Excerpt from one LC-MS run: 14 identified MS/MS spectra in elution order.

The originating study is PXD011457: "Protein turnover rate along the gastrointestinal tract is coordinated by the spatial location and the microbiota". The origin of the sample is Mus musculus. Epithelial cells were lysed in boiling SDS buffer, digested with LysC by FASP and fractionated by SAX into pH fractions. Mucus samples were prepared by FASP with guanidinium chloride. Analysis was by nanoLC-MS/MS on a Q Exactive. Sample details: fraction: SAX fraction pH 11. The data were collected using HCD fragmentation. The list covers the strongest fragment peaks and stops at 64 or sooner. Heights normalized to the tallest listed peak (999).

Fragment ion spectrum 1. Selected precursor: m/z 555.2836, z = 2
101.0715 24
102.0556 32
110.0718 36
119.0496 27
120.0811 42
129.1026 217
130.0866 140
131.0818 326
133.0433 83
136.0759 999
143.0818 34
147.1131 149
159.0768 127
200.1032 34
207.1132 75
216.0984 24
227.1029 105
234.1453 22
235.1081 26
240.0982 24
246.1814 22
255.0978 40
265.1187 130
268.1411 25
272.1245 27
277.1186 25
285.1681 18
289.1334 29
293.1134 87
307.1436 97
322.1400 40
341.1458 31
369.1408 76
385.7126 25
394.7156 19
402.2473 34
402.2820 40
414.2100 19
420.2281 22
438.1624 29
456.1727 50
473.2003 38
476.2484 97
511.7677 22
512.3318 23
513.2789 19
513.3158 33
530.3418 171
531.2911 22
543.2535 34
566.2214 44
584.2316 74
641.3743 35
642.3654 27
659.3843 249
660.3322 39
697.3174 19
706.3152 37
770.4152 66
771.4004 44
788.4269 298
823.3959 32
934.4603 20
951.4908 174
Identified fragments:
147.1131  y1
246.1814  y2
402.2820  y3
530.3418  y4
659.3843  y5
788.4269  y6
394.7156  y6^2
951.4908  y7
476.2484  y7^2
511.7677  y8^2
159.0768  b2
322.1400  b3
129.1026  y1-18
130.0866  y1-17
512.3318  y4-18
513.3158  y4-17
641.3743  y5-18
770.4152  y6-18
771.4004  y6-17
385.7126  y6-18^2
934.4603  y7-17
131.0818  a2
207.1132  internal-AY-28
235.1081  internal-AY
265.1187  internal-YE-28
285.1681  internal-QR
293.1134  internal-YE
414.2100  internal-EQR
513.2789  internal-EQRV
543.2535  internal-EEQR
101.0715  Imm-Q
102.0556  Imm-E
136.0759  Imm-Y
Assignment: SAYEEQRVK
Est. probability: 0.99
Chemical formula: C47H76N14O17
Monoisotopic mass: 1108.5513 Da
Error: +1.2 ppm
Taxon: Mus musculus
Observed mass: 1108.553 Da
Residues the ladder does not order: none

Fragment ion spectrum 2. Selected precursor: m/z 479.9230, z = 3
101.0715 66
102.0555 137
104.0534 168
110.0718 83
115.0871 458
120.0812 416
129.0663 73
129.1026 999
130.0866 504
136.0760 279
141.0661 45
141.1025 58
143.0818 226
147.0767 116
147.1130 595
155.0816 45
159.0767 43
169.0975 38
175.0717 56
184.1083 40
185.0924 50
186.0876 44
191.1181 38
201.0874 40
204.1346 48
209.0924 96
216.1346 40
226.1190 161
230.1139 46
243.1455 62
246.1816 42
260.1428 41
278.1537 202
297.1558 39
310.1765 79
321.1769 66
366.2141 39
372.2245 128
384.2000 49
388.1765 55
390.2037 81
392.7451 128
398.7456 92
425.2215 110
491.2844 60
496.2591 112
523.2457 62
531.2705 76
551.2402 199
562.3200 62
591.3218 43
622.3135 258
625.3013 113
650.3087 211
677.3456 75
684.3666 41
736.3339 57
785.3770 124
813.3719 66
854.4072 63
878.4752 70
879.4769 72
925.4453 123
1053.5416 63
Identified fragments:
147.1130  y1
278.1537  y2
425.2215  y3
496.2591  y4
625.3013  y5
854.4072  y7
925.4453  y8
1053.5416  y9
591.3218  y10^2
143.0818  b2
129.1026  y1-18
130.0866  y1-17
260.1428  y2-18
736.3339  y6-17
184.1083  b4-18^2
115.0871  a2
186.0876  internal-AN
201.0874  internal-EA
230.1139  internal-TQ
243.1455  internal-NK
101.0715  Imm-Q
102.0555  Imm-E
104.0534  Imm-M
120.0812  Imm-F
Assignment: AANKKATQEAFMK
Est. probability: 0.99
Chemical formula: C62H104N18O19S
Monoisotopic mass: 1436.7446 Da
Error: +1.8 ppm
Taxon: Mus musculus
Observed mass: 1436.747 Da
Residues the ladder does not order: T7-Q8
Another precursor seems to contribute: RKMDETDASSAVK, charge 3, m/z 479.91; its peaks: y2 246.1816, y5 491.2844, b4 531.2705, y6 562.3200, y7 677.3456

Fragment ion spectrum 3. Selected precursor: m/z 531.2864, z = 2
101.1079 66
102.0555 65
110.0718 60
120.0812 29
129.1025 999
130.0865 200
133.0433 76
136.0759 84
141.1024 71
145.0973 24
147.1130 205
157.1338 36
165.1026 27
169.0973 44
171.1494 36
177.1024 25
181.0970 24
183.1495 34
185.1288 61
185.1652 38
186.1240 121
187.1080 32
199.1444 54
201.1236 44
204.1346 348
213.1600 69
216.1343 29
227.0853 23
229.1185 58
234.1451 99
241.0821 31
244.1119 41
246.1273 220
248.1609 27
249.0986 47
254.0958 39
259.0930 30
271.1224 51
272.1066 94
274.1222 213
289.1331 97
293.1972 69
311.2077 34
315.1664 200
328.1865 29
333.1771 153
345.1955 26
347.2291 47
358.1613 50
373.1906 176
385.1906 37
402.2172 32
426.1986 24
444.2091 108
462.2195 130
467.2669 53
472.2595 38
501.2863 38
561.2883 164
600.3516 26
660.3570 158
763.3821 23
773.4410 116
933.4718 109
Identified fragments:
147.1130  y1
204.1346  y2
333.1771  y3
462.2195  y4
561.2883  y5
660.3570  y6
773.4410  y7
933.4718  y8
289.1331  b2
402.2172  b3
501.2863  b4
600.3516  b5
129.1025  y1-18
130.0865  y1-17
186.1240  y2-18
187.1080  y2-17
315.1664  y3-18
444.2091  y4-18
271.1224  b2-18
272.1066  b2-17
385.1906  b3-17
101.1079  a1
171.1494  internal-VV-28
185.1652  internal-IV-28
199.1444  internal-VV
201.1236  internal-VE-28
213.1600  internal-IV
229.1185  internal-VE
241.0821  internal-EE-18
246.1273  internal-C[Carbamidomethyl]I-28
259.0930  internal-EE
274.1222  internal-C[Carbamidomethyl]I
328.1865  internal-VVE
358.1613  internal-VEE
373.1906  internal-C[Carbamidomethyl]IV
472.2595  internal-C[Carbamidomethyl]IVV
102.0555  Imm-E
133.0433  Imm-C(cam)
Assignment: KC[Carbamidomethyl]IVVEEGK
Est. probability: 0.99
Chemical formula: C45H80N12O15S
Monoisotopic mass: 1060.5587 Da
Error: -0.4 ppm
Taxon: Mus musculus
Observed mass: 1060.558 Da
Residues the ladder does not order: none

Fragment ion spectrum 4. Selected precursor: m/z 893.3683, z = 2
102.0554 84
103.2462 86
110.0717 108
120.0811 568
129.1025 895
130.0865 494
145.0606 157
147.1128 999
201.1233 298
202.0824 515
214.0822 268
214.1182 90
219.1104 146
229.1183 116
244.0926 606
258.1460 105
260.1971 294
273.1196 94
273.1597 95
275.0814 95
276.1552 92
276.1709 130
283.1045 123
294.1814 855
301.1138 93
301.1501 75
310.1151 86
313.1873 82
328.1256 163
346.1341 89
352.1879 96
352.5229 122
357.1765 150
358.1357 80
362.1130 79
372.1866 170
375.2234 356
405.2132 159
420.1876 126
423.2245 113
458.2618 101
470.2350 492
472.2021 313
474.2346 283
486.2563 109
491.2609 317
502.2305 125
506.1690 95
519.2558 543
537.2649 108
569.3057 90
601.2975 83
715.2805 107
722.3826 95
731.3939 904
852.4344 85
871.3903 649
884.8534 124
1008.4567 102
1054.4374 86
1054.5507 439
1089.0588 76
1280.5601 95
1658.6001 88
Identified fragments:
147.1128  y1
294.1814  y2
423.2245  y3
537.2649  y4
871.3903  y7
1008.4567  y8
1280.5601  y12
145.0606  b2
346.1341  b4
506.1690  b5
129.1025  y1-18
130.0865  y1-17
276.1709  y2-18
405.2132  y3-18
519.2558  y4-18
214.0822  b3-18
328.1256  b4-18
884.8534  precursor-17^2
273.1196  internal-GGGT
275.0814  internal-C[Carbamidomethyl]GG
358.1357  internal-NNE
362.1130  internal-SNC[Carbamidomethyl]
102.0554  Imm-E
110.0717  Imm-H
120.0811  Imm-F
Assignment: GSSNC[Carbamidomethyl]GGGTHGYNNEFK
Est. probability: 0.99
Chemical formula: C72H104N24O28S
Monoisotopic mass: 1784.7173 Da
Error: +2.7 ppm
Taxon: Mus musculus
Observed mass: 1784.722 Da
Residues the ladder does not order: G1-S2, S3-N4, G6-T9, G11-N13

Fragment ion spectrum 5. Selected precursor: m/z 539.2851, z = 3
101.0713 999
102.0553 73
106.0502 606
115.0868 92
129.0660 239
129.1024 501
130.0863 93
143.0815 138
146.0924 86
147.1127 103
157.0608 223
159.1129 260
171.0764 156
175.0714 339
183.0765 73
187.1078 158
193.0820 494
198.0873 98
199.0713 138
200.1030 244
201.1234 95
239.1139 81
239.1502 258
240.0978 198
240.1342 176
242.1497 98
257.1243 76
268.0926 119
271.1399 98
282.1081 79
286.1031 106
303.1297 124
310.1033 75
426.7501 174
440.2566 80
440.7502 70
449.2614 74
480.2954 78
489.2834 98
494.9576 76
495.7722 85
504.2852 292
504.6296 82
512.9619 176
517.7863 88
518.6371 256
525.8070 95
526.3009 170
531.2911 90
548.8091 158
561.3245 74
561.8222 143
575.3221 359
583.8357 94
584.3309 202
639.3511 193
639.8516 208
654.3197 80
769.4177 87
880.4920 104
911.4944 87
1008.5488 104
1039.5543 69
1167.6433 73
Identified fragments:
106.0502  y1
193.0820  y2
449.2614  b7^2
548.8091  b9^2
1167.6433  b10
584.3309  b10^2
175.0714  y2-18
303.1297  y3-18
239.1502  b2-18
240.1342  b2-17
654.3197  b5-17
880.4920  b7-17
440.2566  b7-18^2
440.7502  b7-17^2
1008.5488  b8-17
504.2852  b8-18^2
575.3221  b10-18^2
639.3511  b11-18^2
639.8516  b11-17^2
101.0713  a1
115.0868  internal-AA-28
143.0815  internal-AA
200.1030  internal-QA
242.1497  internal-LQ
257.1243  internal-QQ
271.1399  internal-QAA
102.0553  Imm-E
Assignment: QKEERLLQAAQQSS
Est. probability: 0.90
Chemical formula: C66H114N22O25
Monoisotopic mass: 1614.8325 Da
Error: +0.6 ppm
Taxon: Mus musculus
Observed mass: 1614.833 Da
Residues the ladder does not order: Q1-L7, Q8-A9

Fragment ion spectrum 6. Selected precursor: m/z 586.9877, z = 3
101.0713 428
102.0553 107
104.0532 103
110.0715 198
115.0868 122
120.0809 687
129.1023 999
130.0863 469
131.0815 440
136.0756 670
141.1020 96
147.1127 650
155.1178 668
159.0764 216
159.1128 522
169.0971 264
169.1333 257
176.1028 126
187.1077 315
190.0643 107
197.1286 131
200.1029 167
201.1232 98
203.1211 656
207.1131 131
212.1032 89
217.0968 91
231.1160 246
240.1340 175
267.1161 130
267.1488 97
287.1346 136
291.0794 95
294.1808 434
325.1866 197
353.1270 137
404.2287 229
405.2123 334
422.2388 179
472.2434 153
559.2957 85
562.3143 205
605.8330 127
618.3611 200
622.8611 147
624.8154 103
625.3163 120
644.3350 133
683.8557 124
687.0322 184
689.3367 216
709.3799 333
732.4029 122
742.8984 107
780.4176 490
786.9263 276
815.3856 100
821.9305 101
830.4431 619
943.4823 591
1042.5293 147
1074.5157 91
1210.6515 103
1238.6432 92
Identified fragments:
147.1127  y1
294.1808  y2
422.2388  y3
618.3611  y5
732.4029  y6
622.8611  y10^2
786.9263  y13^2
830.4431  y14^2
187.1077  b2
1238.6432  b11
129.1023  y1-18
130.0863  y1-17
404.2287  y3-18
405.2123  y3-17
742.8984  y12-17^2
821.9305  y14-17^2
169.0971  b2-18
240.1340  b3-18
159.1128  a2
1210.6515  a11
287.1346  internal-SAQ
325.1866  internal-PVQ
101.0713  Imm-Q
102.0553  Imm-E
120.0809  Imm-F
Assignment: VSAQEVRKENPVQFK
Est. probability: 0.99
Chemical formula: C77H127N23O24
Monoisotopic mass: 1757.9424 Da
Error: -0.7 ppm
Taxon: Mus musculus
Observed mass: 1757.941 Da
Residues the ladder does not order: A3-E5, V6-E9

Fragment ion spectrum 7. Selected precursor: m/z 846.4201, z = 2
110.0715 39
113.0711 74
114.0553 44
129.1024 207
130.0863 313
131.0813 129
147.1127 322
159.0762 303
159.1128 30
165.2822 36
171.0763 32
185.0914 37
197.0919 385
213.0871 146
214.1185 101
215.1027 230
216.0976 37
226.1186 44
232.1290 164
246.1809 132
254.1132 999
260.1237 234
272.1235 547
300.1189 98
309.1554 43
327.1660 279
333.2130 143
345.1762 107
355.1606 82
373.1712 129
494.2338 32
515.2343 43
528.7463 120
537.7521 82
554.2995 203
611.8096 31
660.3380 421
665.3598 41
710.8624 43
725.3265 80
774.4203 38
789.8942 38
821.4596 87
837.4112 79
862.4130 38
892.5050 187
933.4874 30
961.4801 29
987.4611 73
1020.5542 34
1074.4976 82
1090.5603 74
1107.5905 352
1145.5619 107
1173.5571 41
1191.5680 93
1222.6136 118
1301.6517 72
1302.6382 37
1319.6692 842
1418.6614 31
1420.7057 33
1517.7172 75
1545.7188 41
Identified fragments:
147.1127  y1
246.1809  y2
333.2130  y3
665.3598  y6
821.4596  y7
892.5050  y8
1020.5542  y9
1107.5905  y10
554.2995  y10^2
1222.6136  y11
611.8096  y11^2
1319.6692  y12
660.3380  y12^2
1420.7057  y13
710.8624  y13^2
789.8942  y15^2
114.0553  b1
215.1027  b2
272.1235  b3
373.1712  b4
1545.7188  b15
129.1024  y1-18
130.0863  y1-17
1090.5603  y10-17
1301.6517  y12-18
1302.6382  y12-17
197.0919  b2-18
254.1132  b3-18
355.1606  b4-18
345.1762  a4
837.4112  precursor-18^2
131.0813  internal-TG-28
159.0762  internal-TG
185.0914  internal-PD-28
213.0871  internal-PD
216.0976  internal-SQ
260.1237  internal-TGT
300.1189  internal-PDS
Assignment: [Acetyl]-ATGTPDSQARFGQSVK
Est. probability: 0.99
Chemical formula: C71H114N22O26
Monoisotopic mass: 1690.8275 Da
Error: -1.1 ppm
Taxon: Mus musculus
Observed mass: 1690.826 Da
Residues the ladder does not order: F11-Q13

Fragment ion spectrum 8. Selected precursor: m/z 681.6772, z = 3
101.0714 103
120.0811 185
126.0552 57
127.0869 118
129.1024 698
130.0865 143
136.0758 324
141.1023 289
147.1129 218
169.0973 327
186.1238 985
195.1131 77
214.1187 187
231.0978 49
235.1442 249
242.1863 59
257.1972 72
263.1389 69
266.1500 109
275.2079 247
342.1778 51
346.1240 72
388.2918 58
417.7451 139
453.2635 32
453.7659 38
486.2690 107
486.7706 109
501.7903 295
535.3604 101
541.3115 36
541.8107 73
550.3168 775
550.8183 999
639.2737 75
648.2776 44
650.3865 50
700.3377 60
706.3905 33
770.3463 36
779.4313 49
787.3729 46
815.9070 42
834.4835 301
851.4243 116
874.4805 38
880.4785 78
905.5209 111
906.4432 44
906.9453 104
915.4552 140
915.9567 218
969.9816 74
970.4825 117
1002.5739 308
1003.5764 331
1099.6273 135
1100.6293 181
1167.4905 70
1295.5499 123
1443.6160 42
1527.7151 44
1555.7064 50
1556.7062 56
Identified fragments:
147.1129  y1
275.2079  y2
388.2918  y3
535.3604  y4
650.3865  y5
779.4313  y6
880.4785  y7
815.9070  y13^2
851.4243  y14^2
915.4552  y15^2
214.1187  b2
342.1778  b3
129.1024  y1-18
130.0865  y1-17
257.1972  y2-18
906.4432  y15-18^2
906.9453  y15-17^2
186.1238  a2
346.1240  internal-TED
101.0714  Imm-Q
120.0811  Imm-F
136.0758  Imm-Y
915.9567  y15^2 iso1
Assignment: NVQASRQESYTEDFIKK
Est. probability: 0.99
Chemical formula: C88H139N25O31
Monoisotopic mass: 2042.0069 Da
Error: +1.4 ppm
Taxon: Mus musculus
Observed mass: 2042.010 Da
Residues the ladder does not order: N1-V2, S5-Y10

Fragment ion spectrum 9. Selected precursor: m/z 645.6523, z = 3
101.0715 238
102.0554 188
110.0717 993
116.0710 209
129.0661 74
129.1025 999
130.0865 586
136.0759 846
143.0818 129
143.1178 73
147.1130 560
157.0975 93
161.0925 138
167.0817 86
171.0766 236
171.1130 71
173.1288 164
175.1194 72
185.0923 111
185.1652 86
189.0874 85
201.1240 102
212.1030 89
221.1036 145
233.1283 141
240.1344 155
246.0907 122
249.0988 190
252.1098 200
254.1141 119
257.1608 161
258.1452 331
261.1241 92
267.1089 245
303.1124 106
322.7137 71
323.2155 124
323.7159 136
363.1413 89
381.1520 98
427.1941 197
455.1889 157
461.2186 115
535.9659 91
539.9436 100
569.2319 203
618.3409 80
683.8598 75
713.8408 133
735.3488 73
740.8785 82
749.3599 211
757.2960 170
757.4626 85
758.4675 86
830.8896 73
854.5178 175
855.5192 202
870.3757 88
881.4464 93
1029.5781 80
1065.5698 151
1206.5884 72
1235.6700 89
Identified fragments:
147.1130  y1
881.4464  y7
1065.5698  y9
1235.6700  y11
618.3409  y11^2
683.8598  y12^2
740.8785  y13^2
539.9436  y14^3
189.0874  b2
455.1889  b4
569.2319  b5
757.2960  b7
870.3757  b8
713.8408  b13^2
749.3599  b14^2
830.8896  b15^2
129.1025  y1-18
130.0865  y1-17
257.1608  y2-18
258.1452  y2-17
171.0766  b2-18
161.0925  a2
427.1941  a4
143.1178  internal-GL-28
171.1130  internal-GL
246.0907  internal-NM
249.0988  internal-EH-18
252.1098  internal-HN
267.1089  internal-EH
303.1124  internal-NMG
363.1413  internal-EHN-18
381.1520  internal-EHN
101.0715  Imm-Q
102.0554  Imm-E
110.0717  Imm-H
136.0759  Imm-Y
Assignment: STEHNMGLALTRDAYQK
Est. probability: 0.99
Chemical formula: C81H131N25O28S
Monoisotopic mass: 1933.9316 Da
Error: +1.8 ppm
Taxon: Mus musculus
Observed mass: 1933.935 Da
Residues the ladder does not order: S1-T2, A9-L10, T11-D13

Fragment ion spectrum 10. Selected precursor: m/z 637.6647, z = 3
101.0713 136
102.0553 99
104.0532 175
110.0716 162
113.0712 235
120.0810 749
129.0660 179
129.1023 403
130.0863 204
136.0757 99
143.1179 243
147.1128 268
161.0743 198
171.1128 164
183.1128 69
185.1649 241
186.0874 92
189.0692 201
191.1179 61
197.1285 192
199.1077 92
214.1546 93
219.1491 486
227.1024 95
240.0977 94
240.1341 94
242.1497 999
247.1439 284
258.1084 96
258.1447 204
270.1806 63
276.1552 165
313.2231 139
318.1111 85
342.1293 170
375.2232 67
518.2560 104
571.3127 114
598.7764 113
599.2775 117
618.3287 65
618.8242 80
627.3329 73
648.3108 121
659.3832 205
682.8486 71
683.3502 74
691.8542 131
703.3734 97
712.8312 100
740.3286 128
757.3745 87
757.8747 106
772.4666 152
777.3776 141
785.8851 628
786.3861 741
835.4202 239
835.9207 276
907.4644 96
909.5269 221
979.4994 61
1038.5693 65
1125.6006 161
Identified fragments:
147.1128  y1
276.1552  y2
375.2232  y3
659.3832  y5
772.4666  y6
909.5269  y7
1038.5693  y8
1125.6006  y9
627.3329  y10^2
691.8542  y11^2
757.3745  y12^2
785.8851  y13^2
835.4202  y14^2
129.0660  b2
242.1497  b3
786.3861  b8
129.1023  y1-18
130.0863  y1-17
258.1447  y2-18
618.3287  y10-18^2
618.8242  y10-17^2
682.8486  y11-18^2
777.3776  y13-17^2
101.0713  a2
214.1546  a3
143.1179  internal-GL-28
161.0743  internal-GM-28
171.1128  internal-GL
189.0692  internal-GM
240.0977  internal-EQ-18
258.1084  internal-EQ
270.1806  internal-GLV
318.1111  internal-GME
102.0553  Imm-E
104.0532  Imm-M
110.0716  Imm-H
683.3502  y11-18^2 iso1
757.8747  y12^2 iso1
835.9207  y14^2 iso1
Assignment: AGLVGMEQSEHLRQVEK
Est. probability: 0.99
Chemical formula: C80H135N25O27S
Monoisotopic mass: 1909.9680 Da
Error: +2.2 ppm
Taxon: Mus musculus
Observed mass: 1909.972 Da
Residues the ladder does not order: A1-G2, R13-Q14

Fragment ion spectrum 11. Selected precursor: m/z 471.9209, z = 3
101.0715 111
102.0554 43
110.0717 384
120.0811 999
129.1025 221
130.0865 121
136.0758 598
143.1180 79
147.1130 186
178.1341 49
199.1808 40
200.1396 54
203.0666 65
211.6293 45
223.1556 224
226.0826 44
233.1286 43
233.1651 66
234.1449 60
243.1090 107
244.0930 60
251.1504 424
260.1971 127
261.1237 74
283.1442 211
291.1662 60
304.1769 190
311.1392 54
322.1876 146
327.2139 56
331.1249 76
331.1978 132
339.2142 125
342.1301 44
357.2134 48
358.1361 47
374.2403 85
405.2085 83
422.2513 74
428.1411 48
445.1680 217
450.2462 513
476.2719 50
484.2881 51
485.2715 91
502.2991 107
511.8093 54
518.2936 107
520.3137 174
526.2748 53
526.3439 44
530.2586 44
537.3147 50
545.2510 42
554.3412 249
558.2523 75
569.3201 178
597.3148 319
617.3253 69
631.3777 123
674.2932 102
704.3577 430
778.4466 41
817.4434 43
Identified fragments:
147.1130  y1
260.1971  y2
374.2403  y3
502.2991  y4
617.3253  y5
704.3577  y6
817.4434  y7
251.1504  b2
322.1876  b3
450.2462  b4
597.3148  b5
129.1025  y1-18
130.0865  y1-17
357.2134  y3-17
484.2881  y4-18
485.2715  y4-17
304.1769  b3-18
223.1556  a2
422.2513  a4
569.3201  a5
203.0666  internal-SD
243.1090  internal-QN
244.0930  internal-DQ
331.1249  internal-SDQ
358.1361  internal-DQN
445.1680  internal-SDQN
101.0715  Imm-Q
110.0717  Imm-H
120.0811  Imm-F
Assignment: HLAQFISDQNIK
Est. probability: 0.99
Chemical formula: C63H100N18O19
Monoisotopic mass: 1412.7412 Da
Error: -0.2 ppm
Taxon: Mus musculus
Observed mass: 1412.741 Da
Residues the ladder does not order: H1-L2

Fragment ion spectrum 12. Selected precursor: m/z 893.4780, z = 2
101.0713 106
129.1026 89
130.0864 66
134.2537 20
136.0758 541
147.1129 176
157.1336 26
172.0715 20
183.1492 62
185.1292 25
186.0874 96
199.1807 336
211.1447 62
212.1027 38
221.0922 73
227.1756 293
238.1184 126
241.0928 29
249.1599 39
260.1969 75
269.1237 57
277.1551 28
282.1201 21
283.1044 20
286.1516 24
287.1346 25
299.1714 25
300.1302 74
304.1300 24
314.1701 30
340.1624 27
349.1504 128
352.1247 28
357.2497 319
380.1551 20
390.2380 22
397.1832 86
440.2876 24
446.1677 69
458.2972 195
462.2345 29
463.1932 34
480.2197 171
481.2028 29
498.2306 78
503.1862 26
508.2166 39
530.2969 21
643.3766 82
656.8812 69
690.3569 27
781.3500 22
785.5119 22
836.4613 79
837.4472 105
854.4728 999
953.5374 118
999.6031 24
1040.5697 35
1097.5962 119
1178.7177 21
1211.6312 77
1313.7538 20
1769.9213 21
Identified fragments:
147.1129  y1
260.1969  y2
357.2497  y3
458.2972  y4
643.3766  y6
854.4728  y8
953.5374  y9
1040.5697  y10
1097.5962  y11
1211.6312  y12
227.1756  b2
390.2380  b3
129.1026  y1-18
130.0864  y1-17
440.2876  y4-18
836.4613  y8-18
837.4472  y8-17
199.1807  a2
172.0715  internal-NG
183.1492  internal-PL-28
186.0874  internal-GQ
211.1447  internal-PL
212.1027  internal-PN
221.0922  internal-YG
249.1599  internal-LY-28
269.1237  internal-PNG
277.1551  internal-LY
287.1346  internal-GQT
300.1302  internal-GQN
349.1504  internal-YGQ
397.1832  internal-PNGQ
462.2345  internal-LYGQ
463.1932  internal-YGQN
498.2306  internal-PNGQT
101.0713  Imm-Q
136.0758  Imm-Y
Assignment: LLYGQNGSVPNGQTPLK
Est. probability: 0.99
Chemical formula: C79H128N22O25
Monoisotopic mass: 1784.9421 Da
Error: -0.4 ppm
Taxon: Mus musculus
Observed mass: 1784.941 Da
Residues the ladder does not order: G4-Q5, P10-N11, G12-Q13

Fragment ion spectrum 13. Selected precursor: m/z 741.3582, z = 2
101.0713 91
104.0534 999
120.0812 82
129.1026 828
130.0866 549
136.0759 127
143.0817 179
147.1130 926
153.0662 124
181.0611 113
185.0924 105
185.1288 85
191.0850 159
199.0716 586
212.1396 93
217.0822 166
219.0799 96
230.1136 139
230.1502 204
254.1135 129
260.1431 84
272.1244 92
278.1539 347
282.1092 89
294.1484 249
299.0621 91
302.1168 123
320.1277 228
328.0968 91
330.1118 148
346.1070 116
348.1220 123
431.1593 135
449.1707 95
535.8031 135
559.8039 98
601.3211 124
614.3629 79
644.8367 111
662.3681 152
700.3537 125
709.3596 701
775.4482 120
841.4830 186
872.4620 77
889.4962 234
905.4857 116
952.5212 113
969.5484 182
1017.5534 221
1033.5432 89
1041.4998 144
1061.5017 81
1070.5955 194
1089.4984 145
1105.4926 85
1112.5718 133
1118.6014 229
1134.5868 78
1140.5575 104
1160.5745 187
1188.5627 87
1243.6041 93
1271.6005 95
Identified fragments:
147.1130  y1
278.1539  y2
662.3681  y5
775.4482  y6
889.4962  y7
1017.5534  y8
1118.6014  y9
559.8039  y9^2
217.0822  b2
1105.4926  b9
129.1026  y1-18
130.0866  y1-17
260.1431  y2-18
872.4620  y7-17
199.0716  b2-18
346.1070  b3-18
1041.4998  b9-64
1271.6005  b11-64
709.3596  precursor-64^2
101.0713  Imm-Q
104.0534  Imm-M
Assignment: [Acetyl]-SSM[Oxidation]TQNLREVMK
Est. probability: 0.98
Chemical formula: C59H104N18O22S2
Monoisotopic mass: 1480.7014 Da
Error: +0.3 ppm
Taxon: Mus musculus
Observed mass: 1480.702 Da
Residues the ladder does not order: S1-S2, R8-E9

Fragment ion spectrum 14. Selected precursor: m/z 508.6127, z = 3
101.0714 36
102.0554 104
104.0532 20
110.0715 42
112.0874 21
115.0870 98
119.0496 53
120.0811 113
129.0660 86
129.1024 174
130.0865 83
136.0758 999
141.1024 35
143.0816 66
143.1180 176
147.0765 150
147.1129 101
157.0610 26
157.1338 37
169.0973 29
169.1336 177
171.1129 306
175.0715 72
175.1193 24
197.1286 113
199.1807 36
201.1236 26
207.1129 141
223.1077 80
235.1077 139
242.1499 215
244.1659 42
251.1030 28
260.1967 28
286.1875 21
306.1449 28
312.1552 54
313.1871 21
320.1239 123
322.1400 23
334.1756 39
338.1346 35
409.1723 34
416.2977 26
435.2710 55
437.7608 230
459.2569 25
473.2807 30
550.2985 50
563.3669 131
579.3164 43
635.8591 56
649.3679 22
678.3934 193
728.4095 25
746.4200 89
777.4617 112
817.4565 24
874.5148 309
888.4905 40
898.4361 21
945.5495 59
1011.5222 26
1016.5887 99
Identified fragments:
147.1129  y1
416.2977  y3
563.3669  y4
678.3934  y5
777.4617  y6
874.5148  y7
437.7608  y7^2
945.5495  y8
473.2807  y8^2
1016.5887  y9
175.0715  b2
338.1346  b3
409.1723  b4
129.1024  y1-18
130.0865  y1-17
286.1875  y2-17
157.0610  b2-18
320.1239  b3-18
147.0765  a2
115.0870  internal-AA-28
141.1024  internal-AP-28
143.0816  internal-AA
143.1180  internal-AV-28
169.0973  internal-AP
169.1336  internal-PV-28
171.1129  internal-AV
197.1286  internal-PV
207.1129  internal-YA-28
223.1077  internal-SY-28
235.1077  internal-YA
242.1499  internal-AVA
251.1030  internal-SY
312.1552  internal-PVD
313.1871  internal-AVAA
322.1400  internal-SYA
334.1756  internal-YAV
728.4095  internal-PVDFLR
112.0874  Imm-R-17
120.0811  Imm-F
136.0758  Imm-Y
Assignment: SSYAVAAPVDFLRK
Est. probability: 0.99
Chemical formula: C70H110N18O20
Monoisotopic mass: 1522.8144 Da
Error: +1.2 ppm
Taxon: Mus musculus
Observed mass: 1522.816 Da
Residues the ladder does not order: L12-R13